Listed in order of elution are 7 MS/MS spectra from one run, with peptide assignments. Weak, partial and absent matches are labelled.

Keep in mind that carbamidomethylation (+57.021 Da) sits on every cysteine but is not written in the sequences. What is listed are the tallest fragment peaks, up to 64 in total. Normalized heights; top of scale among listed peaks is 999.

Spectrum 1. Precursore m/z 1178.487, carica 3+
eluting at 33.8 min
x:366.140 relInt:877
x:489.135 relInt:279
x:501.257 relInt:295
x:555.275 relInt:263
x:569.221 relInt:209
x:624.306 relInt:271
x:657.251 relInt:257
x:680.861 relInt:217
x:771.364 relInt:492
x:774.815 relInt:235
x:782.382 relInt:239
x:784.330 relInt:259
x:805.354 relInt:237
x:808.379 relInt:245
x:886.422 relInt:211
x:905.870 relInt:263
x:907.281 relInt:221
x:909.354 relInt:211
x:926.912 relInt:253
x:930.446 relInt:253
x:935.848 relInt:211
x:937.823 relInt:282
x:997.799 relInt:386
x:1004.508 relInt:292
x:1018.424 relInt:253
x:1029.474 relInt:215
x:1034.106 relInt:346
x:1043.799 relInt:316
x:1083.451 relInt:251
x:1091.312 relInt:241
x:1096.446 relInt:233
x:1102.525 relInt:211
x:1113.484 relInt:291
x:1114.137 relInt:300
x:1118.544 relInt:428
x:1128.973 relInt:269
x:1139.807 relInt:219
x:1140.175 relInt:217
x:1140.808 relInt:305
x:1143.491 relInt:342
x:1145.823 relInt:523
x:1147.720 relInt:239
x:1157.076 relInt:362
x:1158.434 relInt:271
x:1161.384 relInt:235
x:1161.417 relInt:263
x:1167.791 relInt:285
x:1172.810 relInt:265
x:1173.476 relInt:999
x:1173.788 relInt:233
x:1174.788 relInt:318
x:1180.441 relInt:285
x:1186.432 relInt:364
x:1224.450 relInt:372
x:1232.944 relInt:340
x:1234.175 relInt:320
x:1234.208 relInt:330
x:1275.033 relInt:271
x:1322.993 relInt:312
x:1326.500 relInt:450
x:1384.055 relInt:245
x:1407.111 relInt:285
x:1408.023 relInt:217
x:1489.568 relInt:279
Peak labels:
1004.508 → y(9)
1118.544 → y(10)
1018.424 → y(18)-H2O^2+
1145.823 → parent-H3PO4^3+
1172.810 → parent-NH3^3+
Match: KPDS(ph)ENVLGEDESSDDQDM(ox)EVNESAQNNLTK
Match confidence: speculative, 30%
Next best: KPDSENVLGEDESS(ph)DDQDM(ox)EVNESAQNNLTK - speculative, 15%; KPDSENVLGEDES(ph)SDDQDM(ox)EVNESAQNNLTK - speculative, 10%

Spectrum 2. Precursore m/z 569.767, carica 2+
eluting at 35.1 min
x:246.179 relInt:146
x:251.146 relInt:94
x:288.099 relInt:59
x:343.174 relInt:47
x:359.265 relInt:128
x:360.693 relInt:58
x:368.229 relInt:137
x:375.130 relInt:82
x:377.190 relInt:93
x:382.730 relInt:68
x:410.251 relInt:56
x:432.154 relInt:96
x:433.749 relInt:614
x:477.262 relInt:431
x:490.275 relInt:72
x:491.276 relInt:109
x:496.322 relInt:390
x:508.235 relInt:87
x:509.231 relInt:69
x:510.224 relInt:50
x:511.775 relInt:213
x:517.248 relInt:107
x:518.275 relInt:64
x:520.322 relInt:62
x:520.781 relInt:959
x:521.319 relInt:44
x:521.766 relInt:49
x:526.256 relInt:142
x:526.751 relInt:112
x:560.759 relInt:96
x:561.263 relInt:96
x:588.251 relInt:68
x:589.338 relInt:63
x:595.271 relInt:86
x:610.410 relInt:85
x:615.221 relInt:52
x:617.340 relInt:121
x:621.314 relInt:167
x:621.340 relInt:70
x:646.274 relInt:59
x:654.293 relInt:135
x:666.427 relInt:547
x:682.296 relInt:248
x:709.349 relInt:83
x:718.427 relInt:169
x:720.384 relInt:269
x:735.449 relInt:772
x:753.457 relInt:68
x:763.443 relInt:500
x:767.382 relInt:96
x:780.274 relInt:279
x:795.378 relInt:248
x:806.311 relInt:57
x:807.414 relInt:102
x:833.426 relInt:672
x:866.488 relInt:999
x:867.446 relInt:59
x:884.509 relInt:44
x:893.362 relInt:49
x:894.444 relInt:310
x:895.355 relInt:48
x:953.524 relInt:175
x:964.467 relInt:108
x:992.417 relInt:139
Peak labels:
246.179 → y(2)
359.265 → y(3)
496.322 → y(4)
666.427 → y(6)
833.426 → y(7)
964.467 → y(8)
526.256 → y(9)^2+
780.274 → b(7)
893.362 → b(8)
992.417 → b(9)
735.449 → y(7)-H3PO4
368.229 → y(7)-H3PO4^2+
866.488 → y(8)-H3PO4
433.749 → y(8)-H3PO4^2+
953.524 → y(9)-H3PO4
477.262 → y(9)-H3PO4^2+
517.248 → y(9)-H2O^2+
288.099 → b(3)-H2O
375.130 → b(4)-H3PO4
432.154 → b(5)-H3PO4
682.296 → b(7)-H3PO4
795.378 → b(8)-H3PO4
894.444 → b(9)-H3PO4
520.781 → parent-H3PO4^2+
560.759 → parent-H2O^2+
561.263 → parent-NH3^2+
Match: SSMS(ph)GLHLVK
Match confidence: firm, 99%
Next best: n/a

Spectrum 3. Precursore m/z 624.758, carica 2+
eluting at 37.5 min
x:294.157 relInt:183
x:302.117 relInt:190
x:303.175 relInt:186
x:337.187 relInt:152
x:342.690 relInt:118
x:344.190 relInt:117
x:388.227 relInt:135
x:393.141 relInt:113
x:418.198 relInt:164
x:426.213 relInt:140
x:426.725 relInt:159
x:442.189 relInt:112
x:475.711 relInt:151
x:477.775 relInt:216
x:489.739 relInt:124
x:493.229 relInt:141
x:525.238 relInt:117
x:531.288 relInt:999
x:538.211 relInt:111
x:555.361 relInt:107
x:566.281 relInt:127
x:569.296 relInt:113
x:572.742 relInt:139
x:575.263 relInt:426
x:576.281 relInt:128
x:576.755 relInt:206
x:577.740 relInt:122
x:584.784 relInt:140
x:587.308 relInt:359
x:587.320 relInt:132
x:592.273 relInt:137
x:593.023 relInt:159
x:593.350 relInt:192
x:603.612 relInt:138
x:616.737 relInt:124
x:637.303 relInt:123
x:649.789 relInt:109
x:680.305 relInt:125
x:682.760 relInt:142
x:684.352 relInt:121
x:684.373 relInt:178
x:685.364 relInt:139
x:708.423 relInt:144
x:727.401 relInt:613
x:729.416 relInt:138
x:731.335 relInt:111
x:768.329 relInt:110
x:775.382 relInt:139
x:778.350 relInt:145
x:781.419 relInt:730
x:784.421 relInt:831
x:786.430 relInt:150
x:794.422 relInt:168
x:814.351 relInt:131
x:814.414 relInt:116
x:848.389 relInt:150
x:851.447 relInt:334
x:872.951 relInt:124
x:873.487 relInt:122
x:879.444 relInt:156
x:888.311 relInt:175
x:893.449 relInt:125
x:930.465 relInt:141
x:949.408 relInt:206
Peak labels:
303.175 → y(3)
418.198 → y(4)
531.288 → y(5)
727.401 → y(7)
784.421 → y(8)
Match: (pyro)-QDS(ph)AGPVLDGAR
Match confidence: good, 90%
Next best: n/a

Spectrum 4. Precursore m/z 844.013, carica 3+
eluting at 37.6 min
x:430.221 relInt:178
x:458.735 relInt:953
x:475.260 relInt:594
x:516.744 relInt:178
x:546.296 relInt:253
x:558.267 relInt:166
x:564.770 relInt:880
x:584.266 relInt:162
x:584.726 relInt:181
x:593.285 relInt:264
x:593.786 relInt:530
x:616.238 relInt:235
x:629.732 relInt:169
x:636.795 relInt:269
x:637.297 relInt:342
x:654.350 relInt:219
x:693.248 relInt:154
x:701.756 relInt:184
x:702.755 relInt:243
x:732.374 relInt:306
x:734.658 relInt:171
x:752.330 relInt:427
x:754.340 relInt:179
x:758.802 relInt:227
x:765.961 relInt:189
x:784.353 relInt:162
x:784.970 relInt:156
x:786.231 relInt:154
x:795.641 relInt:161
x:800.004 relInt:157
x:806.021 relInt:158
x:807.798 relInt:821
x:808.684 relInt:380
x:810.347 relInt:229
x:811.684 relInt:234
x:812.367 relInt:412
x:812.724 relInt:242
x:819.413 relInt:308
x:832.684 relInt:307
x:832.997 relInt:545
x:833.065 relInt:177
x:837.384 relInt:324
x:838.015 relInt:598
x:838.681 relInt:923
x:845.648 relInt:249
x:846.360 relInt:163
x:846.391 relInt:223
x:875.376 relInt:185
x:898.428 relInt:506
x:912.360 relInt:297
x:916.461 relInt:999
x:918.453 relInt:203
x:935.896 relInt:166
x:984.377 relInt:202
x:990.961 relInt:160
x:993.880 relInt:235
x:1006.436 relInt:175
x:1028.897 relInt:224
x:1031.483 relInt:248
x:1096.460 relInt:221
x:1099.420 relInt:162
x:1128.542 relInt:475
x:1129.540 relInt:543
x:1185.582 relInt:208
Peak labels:
475.260 → y(4)
546.296 → y(5)
732.374 → y(6)
819.413 → y(7)
916.461 → y(8)
458.735 → y(8)^2+
1031.483 → y(9)
1128.542 → y(10)
564.770 → y(10)^2+
593.285 → y(11)^2+
636.795 → y(12)^2+
752.330 → b(6)
912.360 → b(7)
629.732 → b(10)^2+
701.756 → b(12)^2+
807.798 → b(14)^2+
654.350 → b(6)-H3PO4
693.248 → b(12)-NH3^2+
758.802 → b(14)-H3PO4^2+
984.377 → b(17)-NH3^2+
838.015 → parent-H2O^3+
637.297 → y(12)^2+ 13C
1129.540 → y(10) 13C
Match: LRSS(ph)EVCADCSGPDPSWASVNR
Match confidence: tentative, 60%
Next best: LRS(ph)SEVCADCSGPDPSWASVNR - tentative, 40%

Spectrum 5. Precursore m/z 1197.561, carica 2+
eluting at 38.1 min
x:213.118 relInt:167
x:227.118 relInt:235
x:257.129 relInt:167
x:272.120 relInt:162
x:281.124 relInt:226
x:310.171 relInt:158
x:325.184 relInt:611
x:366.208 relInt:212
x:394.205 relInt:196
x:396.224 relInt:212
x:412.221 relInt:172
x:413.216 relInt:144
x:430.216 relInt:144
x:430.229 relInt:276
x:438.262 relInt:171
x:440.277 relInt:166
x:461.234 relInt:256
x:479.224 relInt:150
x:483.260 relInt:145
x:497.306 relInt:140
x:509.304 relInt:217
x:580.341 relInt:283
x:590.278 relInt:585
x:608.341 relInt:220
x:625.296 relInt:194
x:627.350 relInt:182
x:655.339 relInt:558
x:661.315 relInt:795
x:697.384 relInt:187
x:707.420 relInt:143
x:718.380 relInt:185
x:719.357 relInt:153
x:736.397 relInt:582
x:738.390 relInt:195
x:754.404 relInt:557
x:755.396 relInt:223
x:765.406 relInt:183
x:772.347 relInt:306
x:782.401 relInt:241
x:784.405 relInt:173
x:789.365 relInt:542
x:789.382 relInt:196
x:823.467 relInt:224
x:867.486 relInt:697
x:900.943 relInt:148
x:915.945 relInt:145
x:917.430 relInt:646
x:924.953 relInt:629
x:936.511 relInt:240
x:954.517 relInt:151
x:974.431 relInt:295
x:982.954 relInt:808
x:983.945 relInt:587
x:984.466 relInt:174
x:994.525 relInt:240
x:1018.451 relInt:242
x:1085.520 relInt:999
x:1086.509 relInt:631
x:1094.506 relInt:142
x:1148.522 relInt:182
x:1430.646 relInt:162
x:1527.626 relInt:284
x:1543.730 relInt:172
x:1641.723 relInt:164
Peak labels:
461.234 → y(4)
590.278 → y(5)
661.315 → y(6)
789.382 → y(7)
917.430 → y(8)
1085.520 → y(10)
1527.626 → y(14)
982.954 → y(18)^2+
1018.451 → y(19)^2+
430.229 → b(5)
655.339 → b(7)
754.404 → b(8)
867.486 → b(9)
954.517 → b(10)
772.347 → y(7)-NH3
974.431 → y(18)-NH3^2+
412.221 → b(5)-H2O
736.397 → b(8)-H2O
936.511 → b(10)-H2O
325.184 → internal PQV
396.224 → internal APQV
625.296 → internal PAQQAE
Match: LGSTAPQVLSTSS(ph)PAQQAENEAK
Match confidence: tentative, 60%
Next best: LGSTAPQVLSTS(ph)SPAQQAENEAK - speculative, 15%; LGSTAPQVLS(ph)TSSPAQQAENEAK - speculative, 10%; LGSTAPQVLST(ph)SSPAQQAENEAK - speculative, 10%

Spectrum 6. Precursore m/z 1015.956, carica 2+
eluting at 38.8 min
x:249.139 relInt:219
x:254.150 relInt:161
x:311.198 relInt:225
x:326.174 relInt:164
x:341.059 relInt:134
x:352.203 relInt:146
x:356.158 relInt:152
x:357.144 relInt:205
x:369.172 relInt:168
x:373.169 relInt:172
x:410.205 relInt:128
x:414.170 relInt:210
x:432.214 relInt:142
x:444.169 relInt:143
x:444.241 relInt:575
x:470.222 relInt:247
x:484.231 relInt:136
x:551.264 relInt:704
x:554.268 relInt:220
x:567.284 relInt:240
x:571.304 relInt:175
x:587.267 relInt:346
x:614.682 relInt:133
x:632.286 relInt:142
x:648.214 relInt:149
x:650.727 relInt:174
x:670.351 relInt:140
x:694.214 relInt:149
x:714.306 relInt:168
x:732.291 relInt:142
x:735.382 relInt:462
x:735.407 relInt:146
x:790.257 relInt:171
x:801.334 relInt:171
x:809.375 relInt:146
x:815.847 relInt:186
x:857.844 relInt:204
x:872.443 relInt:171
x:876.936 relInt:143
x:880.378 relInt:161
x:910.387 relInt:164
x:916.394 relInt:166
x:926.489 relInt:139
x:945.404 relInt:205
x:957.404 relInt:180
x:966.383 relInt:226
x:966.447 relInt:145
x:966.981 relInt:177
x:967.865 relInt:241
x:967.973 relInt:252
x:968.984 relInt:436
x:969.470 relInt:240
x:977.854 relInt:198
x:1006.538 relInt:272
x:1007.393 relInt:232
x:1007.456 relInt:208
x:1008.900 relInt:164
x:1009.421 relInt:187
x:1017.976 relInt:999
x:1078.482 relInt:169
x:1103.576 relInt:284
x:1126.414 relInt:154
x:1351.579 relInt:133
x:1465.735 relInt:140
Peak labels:
551.264 → y(5)
735.382 → y(7)
1006.538 → y(10)
1103.576 → y(11)
815.847 → y(16)^2+
880.378 → y(17)^2+
966.447 → y(19)^2+
587.267 → b(6)
1126.414 → b(11)
432.214 → y(4)-H2O
714.306 → y(14)-NH3^2+
957.404 → y(19)-H2O^2+
254.150 → b(3)-H2O
966.981 → parent-H3PO4^2+
1007.456 → parent-NH3^2+
373.169 → internal TAEA
Match: VTAEADSSS(ph)PTGILATSESK
Match confidence: tentative, 55%
Next best: VTAEADSS(ph)SPTGILATSESK - speculative, 15%; VTAEADS(ph)SSPTGILATSESK - speculative, 15%

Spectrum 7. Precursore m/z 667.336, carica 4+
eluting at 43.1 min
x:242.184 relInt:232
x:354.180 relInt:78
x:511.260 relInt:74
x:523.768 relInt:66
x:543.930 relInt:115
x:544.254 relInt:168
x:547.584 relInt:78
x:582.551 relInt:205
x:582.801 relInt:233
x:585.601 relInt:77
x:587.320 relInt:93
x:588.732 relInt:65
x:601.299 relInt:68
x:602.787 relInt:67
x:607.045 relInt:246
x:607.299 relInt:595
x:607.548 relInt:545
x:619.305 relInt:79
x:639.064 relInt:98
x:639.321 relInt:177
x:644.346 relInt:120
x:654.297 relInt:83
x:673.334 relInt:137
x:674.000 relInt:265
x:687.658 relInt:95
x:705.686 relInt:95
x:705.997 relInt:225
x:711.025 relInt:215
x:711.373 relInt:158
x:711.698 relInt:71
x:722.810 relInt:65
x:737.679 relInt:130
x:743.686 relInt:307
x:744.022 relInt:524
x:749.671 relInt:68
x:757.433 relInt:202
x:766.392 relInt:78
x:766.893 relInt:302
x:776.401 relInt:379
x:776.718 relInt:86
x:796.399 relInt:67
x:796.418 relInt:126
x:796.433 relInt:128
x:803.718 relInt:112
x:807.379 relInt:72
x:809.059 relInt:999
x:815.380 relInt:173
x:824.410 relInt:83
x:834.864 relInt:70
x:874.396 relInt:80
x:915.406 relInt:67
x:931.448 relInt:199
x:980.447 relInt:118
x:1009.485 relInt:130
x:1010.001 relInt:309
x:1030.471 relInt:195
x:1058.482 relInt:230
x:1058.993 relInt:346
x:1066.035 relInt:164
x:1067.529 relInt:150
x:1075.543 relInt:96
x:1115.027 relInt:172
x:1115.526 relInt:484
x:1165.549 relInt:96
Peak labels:
644.346 → y(5)
757.433 → y(6)
815.380 → y(13)^2+
543.930 → y(13)^3+
980.447 → y(16)^2+
1058.482 → y(18)^2+
705.997 → y(18)^3+
1115.027 → y(19)^2+
743.686 → y(19)^3+
776.718 → y(20)^3+
809.059 → y(21)^3+
607.045 → y(21)^4+
242.184 → b(2)
766.392 → y(13)-H3PO4^2+
931.448 → y(16)-H3PO4^2+
1009.485 → y(18)-H3PO4^2+
1066.035 → y(19)-H3PO4^2+
607.299 → y(21)^4+ 13C
607.548 → y(21)^4+ 13C2
744.022 → y(19)^3+ 13C
1058.993 → y(18)^2+ 13C
Match: LKPVIGVNTDPERS(ph)EGHLCLPVR
Match confidence: good, 90%
Next best: n/a

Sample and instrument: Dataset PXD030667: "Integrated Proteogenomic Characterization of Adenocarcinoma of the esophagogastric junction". Origin (species): Homo sapiens. Protein digestion was performed with trypsin. The data come from autoflex.